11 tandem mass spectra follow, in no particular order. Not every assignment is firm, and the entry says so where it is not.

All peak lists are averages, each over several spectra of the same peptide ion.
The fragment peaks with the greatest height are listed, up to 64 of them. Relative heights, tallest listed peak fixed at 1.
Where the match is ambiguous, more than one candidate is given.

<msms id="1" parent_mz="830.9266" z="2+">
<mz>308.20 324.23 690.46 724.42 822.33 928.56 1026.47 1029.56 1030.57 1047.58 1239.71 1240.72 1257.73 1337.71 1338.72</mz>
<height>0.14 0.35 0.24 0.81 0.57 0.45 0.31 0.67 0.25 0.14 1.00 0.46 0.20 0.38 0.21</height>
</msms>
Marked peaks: y7 (822.33); y9 (1026.47); y12 (1337.71); b3 (324.23); y7-H3PO4 (724.42); y9-H3PO4 (928.56); y10-H3PO4 (1029.56); y12-H3PO4 (1239.71); y10-H3PO4+i (1030.57); y12+i (1338.72)
Putative IDs:
- LPLPITGFPNS(+79.97)PTAR (0.85)
Calculated mass: 1659.8386 Da
Cleavages seen: 3 of 14

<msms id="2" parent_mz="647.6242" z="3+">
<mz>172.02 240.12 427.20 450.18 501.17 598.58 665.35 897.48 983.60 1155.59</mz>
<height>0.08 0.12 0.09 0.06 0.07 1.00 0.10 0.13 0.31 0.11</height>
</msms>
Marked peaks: y9 (983.60); b5 (501.17); b2-H2O (240.12); b4-NH3 (427.20); b18^2 or y18-H2O^2 (897.48)
Putative IDs:
- QEGEGQASGNSFDNASSKK (0.60)

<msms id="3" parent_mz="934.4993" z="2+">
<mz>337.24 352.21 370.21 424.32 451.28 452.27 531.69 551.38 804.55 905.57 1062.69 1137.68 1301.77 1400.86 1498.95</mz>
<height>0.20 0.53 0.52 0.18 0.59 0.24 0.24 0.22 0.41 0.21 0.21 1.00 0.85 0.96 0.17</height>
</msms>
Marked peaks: y8 (804.55); y11 (1137.68); y14 (1498.95); b4 (370.21); b4-H2O (352.21); b5-H2O (451.28); b6-NH3 (551.38)
Putative IDs:
- PANSVVYVSFGSLTTVAR (0.60)

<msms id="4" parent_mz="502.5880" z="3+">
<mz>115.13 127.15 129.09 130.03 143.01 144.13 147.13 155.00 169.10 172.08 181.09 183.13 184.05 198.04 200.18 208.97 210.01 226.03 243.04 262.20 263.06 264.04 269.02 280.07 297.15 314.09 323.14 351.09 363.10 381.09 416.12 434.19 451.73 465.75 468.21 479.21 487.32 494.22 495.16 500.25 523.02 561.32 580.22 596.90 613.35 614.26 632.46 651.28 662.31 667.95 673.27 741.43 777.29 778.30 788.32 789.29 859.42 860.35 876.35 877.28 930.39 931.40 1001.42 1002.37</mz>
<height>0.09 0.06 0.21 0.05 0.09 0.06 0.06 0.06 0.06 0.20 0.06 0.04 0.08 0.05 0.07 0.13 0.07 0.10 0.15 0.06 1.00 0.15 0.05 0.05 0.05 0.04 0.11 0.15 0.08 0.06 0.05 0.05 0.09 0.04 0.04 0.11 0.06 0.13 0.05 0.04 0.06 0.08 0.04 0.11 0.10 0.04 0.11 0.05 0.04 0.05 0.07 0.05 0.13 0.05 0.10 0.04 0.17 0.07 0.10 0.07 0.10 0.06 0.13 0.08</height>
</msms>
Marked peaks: y2 (263.06); y6 (613.35); y7 (741.43); y9^2 (468.21); y10^3 (351.09); y11^2 (561.32); y12^2 (596.90); y13^2 (632.46); y14^2 (667.95); b2 (172.08); b3 (243.04); b4 (314.09); b2-NH3 (155.00); b3-NH3 (226.03); b4-NH3 (297.15); y6+i (614.26)
Putative IDs:
- NGAAAADGHKPGPVPF (0.99)
Calculated mass: 1504.7423 Da
Cleavages seen: 9 of 15

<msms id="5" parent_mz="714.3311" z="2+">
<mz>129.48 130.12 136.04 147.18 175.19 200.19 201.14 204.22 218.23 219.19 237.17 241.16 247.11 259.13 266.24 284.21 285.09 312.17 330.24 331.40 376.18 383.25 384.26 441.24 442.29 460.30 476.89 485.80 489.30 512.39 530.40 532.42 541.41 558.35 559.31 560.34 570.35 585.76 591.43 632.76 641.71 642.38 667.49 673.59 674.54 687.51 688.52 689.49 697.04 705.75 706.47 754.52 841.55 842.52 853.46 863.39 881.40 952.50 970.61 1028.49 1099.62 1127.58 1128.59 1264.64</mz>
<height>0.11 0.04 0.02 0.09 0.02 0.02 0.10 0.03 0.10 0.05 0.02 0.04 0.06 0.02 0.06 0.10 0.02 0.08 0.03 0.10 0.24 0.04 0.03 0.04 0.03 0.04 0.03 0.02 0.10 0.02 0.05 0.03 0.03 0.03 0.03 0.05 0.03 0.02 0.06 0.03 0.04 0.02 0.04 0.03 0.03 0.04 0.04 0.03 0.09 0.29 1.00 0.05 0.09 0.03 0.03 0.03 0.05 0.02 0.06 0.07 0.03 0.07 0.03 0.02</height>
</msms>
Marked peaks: y1 (147.18); y2 (284.21); y3 (383.25); y4 (530.40); y5 (667.49); y6 (754.52); y7 (841.55); y8 (970.61); y8^2 (485.80); y9 (1099.62); y1-NH3 (130.12); y2-H2O (266.24); y4-H2O (512.39); y8-H2O (952.50); b2-NH3 (241.16); b3-NH3 (312.17); b4-NH3 (441.24); b5-NH3 (570.35); b8-NH3 (881.40); b9-NH3 (1028.49); b10-NH3 (1127.58); b11-NH3 (1264.64); precursor-H2O^2 (705.75); y7+i (842.52); b10-NH3+i (1128.59)
Putative IDs:
- QEAEESSHFVHK (0.99)
Calculated mass: 1426.6477 Da
Cleavages seen: 9 of 11

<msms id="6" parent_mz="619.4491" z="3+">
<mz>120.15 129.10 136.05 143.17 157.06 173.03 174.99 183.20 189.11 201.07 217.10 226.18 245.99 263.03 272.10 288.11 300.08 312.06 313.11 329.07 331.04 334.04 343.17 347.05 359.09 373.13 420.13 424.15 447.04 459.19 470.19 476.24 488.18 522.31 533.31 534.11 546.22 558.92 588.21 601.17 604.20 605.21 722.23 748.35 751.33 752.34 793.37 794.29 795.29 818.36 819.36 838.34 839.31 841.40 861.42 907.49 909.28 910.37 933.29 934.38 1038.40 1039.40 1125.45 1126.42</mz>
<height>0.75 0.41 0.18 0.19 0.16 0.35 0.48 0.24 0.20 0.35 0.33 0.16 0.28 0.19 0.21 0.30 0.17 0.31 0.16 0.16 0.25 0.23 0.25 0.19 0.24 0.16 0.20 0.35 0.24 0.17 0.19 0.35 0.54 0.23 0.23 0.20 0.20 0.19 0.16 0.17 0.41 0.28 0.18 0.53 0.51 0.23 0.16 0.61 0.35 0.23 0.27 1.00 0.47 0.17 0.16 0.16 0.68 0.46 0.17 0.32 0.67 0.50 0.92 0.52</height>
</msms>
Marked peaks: y2 (245.99); y3 (359.09); b11^2 (588.21); y1-H2O (129.10)
Putative IDs:
- LLLLLGLLLVLPLLLVK (0.60)

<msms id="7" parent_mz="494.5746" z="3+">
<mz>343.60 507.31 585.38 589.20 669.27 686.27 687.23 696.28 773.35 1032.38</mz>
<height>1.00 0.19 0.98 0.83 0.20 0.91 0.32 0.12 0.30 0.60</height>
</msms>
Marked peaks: y5 (589.20); y6 (686.27); y6^2 (343.60); y7 (773.35); y10 (1032.38); y11^2 (585.38); b5 (507.31); y6-NH3 (669.27); y6+i (687.23)
Putative IDs:
- NVVHGSDSPDNGKR (0.90)
Calculated mass: 1480.7019 Da
Cleavages seen: 6 of 13

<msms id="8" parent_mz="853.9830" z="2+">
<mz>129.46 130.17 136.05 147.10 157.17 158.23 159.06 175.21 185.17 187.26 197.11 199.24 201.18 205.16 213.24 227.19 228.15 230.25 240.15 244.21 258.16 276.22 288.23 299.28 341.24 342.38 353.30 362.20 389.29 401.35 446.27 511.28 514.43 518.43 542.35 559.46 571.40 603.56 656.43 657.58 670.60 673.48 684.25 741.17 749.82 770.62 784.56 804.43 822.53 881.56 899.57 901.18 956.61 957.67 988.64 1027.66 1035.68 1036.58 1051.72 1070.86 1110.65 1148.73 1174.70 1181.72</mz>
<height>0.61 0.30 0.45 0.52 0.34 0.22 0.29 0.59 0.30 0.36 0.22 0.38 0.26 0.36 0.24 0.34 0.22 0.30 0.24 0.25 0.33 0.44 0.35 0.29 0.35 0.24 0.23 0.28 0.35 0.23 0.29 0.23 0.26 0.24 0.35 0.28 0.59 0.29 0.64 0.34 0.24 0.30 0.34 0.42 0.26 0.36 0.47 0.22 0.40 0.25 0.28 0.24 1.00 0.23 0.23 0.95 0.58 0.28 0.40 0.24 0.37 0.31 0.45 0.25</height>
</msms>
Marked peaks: y1 (147.10); y2 (276.22); y3 (389.29); y6 (656.43); y7 (770.62); y9 (1035.68); y9^2 (518.43); y10 (1148.73); y12^2 (684.25); y13^2 (741.17); b2 (227.19); b3 (341.24); b9 (1051.72); b11^2 (603.56); y1-NH3 (130.17); y8-NH3 (881.56); a2 (199.24); b5-NH3 or y5-NH3 (542.35); y5 or b5 (559.46); y6+i (657.58); y9+i (1036.58)
Putative IDs:
- LLNAFIHQNPGLLEK (0.99)
Calculated mass: 1705.9515 Da
Cleavages seen: 10 of 14

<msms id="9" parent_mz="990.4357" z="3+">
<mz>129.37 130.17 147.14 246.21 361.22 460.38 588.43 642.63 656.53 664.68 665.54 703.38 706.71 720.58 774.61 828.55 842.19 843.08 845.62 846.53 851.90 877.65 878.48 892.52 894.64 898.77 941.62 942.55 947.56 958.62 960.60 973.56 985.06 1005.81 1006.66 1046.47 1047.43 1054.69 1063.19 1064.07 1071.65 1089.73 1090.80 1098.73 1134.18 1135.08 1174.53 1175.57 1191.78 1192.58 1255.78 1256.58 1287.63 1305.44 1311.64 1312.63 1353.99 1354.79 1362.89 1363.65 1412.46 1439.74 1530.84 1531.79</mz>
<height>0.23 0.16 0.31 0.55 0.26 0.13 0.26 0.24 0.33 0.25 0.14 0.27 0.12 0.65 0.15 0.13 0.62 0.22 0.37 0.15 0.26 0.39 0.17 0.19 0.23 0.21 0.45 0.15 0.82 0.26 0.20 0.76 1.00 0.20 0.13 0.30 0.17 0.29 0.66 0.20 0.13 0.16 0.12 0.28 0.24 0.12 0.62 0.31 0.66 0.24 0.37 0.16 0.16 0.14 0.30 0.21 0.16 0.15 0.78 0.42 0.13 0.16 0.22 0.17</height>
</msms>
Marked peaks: y1 (147.14); y2 (246.21); y3 (361.22); y4 (460.38); y5 (588.43); y6 (703.38); y8 (845.62); y9 (960.60); y12 (1287.63); y15 (1530.84); y17^2 (898.77); b8 (1046.47); b9 (1174.53); b10 (1311.64); b10^2 (656.53); b11 (1439.74); b11^2 (720.58); b14^2 (842.19); b15^2 (877.65); b16^2 (941.62); b17^2 (1005.81); b18^2 (1063.19); b19^2 (1098.73); b21^2 (1191.78); b22^2 (1255.78); b23^2 (1305.44); b24^2 (1362.89); b25^2 (1412.46); y8-NH3 (828.55); b19-H2O^2 (1089.73); y21^2 or b20^2 (1134.18); y8+i (846.53); b8+i (1047.43); b9+i (1175.57); b10+i (1312.63); y15+i (1531.79)
Putative IDs:
- (+42.01)-MEDERNTQQHQGGEAQQDAADQVDVK (0.99)
Calculated mass: 2968.2853 Da
Cleavages seen: 16 of 25

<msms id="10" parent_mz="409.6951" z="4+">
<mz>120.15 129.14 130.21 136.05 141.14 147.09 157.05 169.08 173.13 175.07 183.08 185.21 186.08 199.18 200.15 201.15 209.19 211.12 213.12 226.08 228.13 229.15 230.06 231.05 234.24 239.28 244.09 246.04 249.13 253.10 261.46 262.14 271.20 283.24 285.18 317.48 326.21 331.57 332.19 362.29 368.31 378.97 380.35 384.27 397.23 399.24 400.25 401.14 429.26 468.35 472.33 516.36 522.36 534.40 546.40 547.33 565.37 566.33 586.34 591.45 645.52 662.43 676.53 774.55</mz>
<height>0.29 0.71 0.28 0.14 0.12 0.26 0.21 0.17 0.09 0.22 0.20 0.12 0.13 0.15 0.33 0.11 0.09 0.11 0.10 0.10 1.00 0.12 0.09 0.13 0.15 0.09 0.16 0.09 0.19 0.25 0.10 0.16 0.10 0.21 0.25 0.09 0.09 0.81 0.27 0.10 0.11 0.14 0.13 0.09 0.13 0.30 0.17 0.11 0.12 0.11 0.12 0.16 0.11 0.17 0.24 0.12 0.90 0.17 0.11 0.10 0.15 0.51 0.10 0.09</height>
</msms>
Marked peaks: y1 (147.09); y2 (262.14); y3 (399.24); b2 (228.13); b5 (586.34); y2-H2O (244.09); b2-NH3 (211.12); a2 (200.15); a1 or y1-H2O (129.14); imm(F) (120.15)
Putative IDs:
- RAPM(+15.99)NEFEVFHDK (0.99)
Calculated mass: 1634.7511 Da
Cleavages seen: 5 of 12

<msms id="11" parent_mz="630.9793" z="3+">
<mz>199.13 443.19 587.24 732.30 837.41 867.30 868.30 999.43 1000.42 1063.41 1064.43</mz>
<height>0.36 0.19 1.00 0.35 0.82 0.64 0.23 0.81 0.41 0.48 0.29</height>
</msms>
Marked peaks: y7 (867.30); y9 (1063.41); b5 (587.24); y7+i (868.30); y9+i (1064.43)
Putative IDs:
- M(+15.99)VVQLIQPVAC(+57.02)EQGM(+15.99)R (0.60)

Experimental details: The specimen is from Zea mays. Fragmentation was carried out by HCD. The fragment scans are low resolution (about ±0.5 m/z).